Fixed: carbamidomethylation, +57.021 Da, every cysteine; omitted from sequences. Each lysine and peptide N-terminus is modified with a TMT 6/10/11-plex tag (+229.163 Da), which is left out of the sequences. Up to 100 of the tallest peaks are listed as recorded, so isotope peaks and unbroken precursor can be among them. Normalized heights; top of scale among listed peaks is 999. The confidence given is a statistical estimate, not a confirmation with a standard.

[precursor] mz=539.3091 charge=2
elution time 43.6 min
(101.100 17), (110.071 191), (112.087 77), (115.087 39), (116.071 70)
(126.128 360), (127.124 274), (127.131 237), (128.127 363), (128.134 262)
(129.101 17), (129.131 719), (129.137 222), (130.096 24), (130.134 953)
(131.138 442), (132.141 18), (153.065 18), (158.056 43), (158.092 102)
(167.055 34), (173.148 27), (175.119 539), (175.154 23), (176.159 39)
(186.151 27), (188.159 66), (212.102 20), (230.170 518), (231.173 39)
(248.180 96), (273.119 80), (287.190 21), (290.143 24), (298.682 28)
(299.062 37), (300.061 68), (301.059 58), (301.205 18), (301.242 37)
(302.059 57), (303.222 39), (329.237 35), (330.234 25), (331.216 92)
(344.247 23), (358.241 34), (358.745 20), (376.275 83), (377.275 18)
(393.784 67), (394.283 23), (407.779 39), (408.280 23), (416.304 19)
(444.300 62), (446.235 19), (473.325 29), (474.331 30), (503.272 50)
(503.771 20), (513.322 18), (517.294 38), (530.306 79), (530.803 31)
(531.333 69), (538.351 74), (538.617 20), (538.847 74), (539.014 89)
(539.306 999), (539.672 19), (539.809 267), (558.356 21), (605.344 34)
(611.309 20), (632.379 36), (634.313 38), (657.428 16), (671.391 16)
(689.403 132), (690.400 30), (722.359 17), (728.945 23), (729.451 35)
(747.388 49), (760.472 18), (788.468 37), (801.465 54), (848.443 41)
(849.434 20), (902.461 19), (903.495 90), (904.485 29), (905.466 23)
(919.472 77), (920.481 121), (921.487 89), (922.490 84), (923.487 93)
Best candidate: TLSTGVDR 99%
Molecular formula: C42[13C]4H81N12[15N]O16 | Matched intensity: 72% | Backbone bonds with an ion: 7 of 7 | Protein match: Complement C3 (C3, Q2UVX4) | Position in protein: 1419-1426 | Order not fixed by the main ion series: none
Matched peaks: 175.119 [y1]; 290.143 [y2]; 446.235 [y4]; 634.313 [y6]; 331.216 [b1]; 444.300 [b2]; 531.333 [b3]; 632.379 [b4]; 689.403 [b5]; 788.468 [b6]; 903.495 [b7]; 158.092 [y1-NH3]; 273.119 [y2-NH3]; 513.322 [b3-H2O]; 671.391 [b5-H2O]; 303.222 [a1]; 416.304 [a2]; 760.472 [a6]; 530.306 [parent-H2O++]; 539.306 [parent++]; 112.087 [immonium R-NH3]; 230.170 [cleaved tag]; 126.128 [tag reporter]; 127.124 [tag reporter]; 127.131 [tag reporter]; 128.127 [tag reporter]; 128.134 [tag reporter]; 129.131 [tag reporter]; 129.137 [tag reporter]; 130.134 [tag reporter]; 131.138 [tag reporter]; 132.141 [tag reporter isotope]; 231.173 [cleaved tag isotope]; 530.803 [parent-H2O++ isotope]; 539.809 [parent++ isotope]

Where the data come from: Organism of origin: Bos taurus. The study asks how the plasma proteome of dairy cows changes during the transition from late pregnancy to early lactation, and whether it differs between over-conditioned (high body condition score) and normal cows. Plasma from 5 cows per group at days -49, +7 and +21 relative to calving was measured by TMT 10plex quantitative proteomics, with a pooled internal standard in each plex. Experimental condition: strain: Holstein; material: blood plasma. Proteins were cut into peptides with trypsin. Instrument: Q Exactive Plus.